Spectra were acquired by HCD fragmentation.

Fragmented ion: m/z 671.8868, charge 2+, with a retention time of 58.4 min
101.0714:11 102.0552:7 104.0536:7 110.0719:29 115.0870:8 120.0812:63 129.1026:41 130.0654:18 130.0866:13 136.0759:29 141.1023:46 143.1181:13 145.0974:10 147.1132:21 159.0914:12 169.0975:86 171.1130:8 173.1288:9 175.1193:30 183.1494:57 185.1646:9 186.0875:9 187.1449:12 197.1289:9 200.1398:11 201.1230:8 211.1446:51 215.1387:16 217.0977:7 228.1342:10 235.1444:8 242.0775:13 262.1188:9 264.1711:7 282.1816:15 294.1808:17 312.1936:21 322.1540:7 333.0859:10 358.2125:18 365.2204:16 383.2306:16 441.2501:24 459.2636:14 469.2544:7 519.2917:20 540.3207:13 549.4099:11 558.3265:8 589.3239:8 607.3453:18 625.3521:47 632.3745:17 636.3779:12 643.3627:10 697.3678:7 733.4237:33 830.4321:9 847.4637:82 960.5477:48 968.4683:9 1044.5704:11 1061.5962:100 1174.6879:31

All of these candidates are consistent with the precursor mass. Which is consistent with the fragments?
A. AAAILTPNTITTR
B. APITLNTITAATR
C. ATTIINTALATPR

B
Matches (b and y ions) = 2 for A, 12 for B and 3 for C.

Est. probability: 99%
Fragment matches:
* 141.1023 = a2
* 169.0975 = b2
* 175.1193 = y1
* 183.1494 = int PI-CO
* 187.1449 = int IT-CO
* 197.1289 = int IT-H2O
* 200.1398 = int LN-CO
* 211.1446 = int PI
* 215.1387 = int IT
* 228.1342 = int LN
* 264.1711 = b3-H2O
* 282.1816 = b3
* 294.1808 = int PIT-H2O
* 312.1936 = int PIT
* 358.2125 = y7-H2O++
* 365.2204 = b4-H2O
* 383.2306 = b4
* 519.2917 = y5
* 632.3745 = y6
* 636.3779 = y12++
* 733.4237 = y7
* 830.4321 = y8-NH3
* 847.4637 = y8
* 960.5477 = y9
* 1044.5704 = y10-NH3
* 1061.5962 = y10
* 1174.6879 = y11